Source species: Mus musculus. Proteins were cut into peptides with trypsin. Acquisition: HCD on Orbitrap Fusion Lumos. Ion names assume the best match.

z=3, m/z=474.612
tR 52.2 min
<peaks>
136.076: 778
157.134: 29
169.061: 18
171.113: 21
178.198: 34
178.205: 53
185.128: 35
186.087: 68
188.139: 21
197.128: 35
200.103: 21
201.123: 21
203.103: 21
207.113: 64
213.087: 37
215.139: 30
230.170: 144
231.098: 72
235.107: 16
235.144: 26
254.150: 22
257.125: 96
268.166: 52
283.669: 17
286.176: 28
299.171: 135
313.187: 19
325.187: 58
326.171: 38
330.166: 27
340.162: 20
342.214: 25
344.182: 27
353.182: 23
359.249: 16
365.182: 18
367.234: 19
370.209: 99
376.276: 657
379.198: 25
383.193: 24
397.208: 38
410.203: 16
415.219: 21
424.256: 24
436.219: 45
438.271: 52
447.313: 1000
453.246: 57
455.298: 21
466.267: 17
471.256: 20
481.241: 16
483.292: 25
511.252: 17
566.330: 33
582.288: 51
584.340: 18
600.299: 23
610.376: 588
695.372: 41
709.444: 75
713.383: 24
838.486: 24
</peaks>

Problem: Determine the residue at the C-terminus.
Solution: Lysine (K).

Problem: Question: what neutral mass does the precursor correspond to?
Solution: First m/z − 1.00728, then × 3: 1420.814 Da.

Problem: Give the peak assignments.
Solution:
y1 +K[+229.1629] 376.28
y2 +A 447.31
y3 +Y 610.38
y4 +V 709.44
y5 +E 838.49
b2 +LG 171.11
b3 +Q 299.17
b4 +A 370.21
b5 +L 483.29
b6 +T 584.34
b7 +E 713.38
y1-17 359.25
b4-17 353.18
b5-17 466.27
b6-18 566.33
b7-18 695.37
a4 342.21
a5 455.30
int AL-28 157.13
int AL 185.13
int GQ 186.09
int LT-18 197.13
int QA 200.10
int TE-28 203.10
int YA-28 207.11
int TE-18 213.09
int LT 215.14
int TE 231.10
int YA 235.11
int GQA 257.13
int ALT-18 268.17
int ALT 286.18
int QAL 313.19
int LTE-18 326.17
int TEV 330.17
int LTE 344.18
int ALTE 415.22
Y immonium 136.08
cleaved tag 230.17

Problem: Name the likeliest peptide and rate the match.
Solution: LGQALTEVYAK[+229.1629] [99%]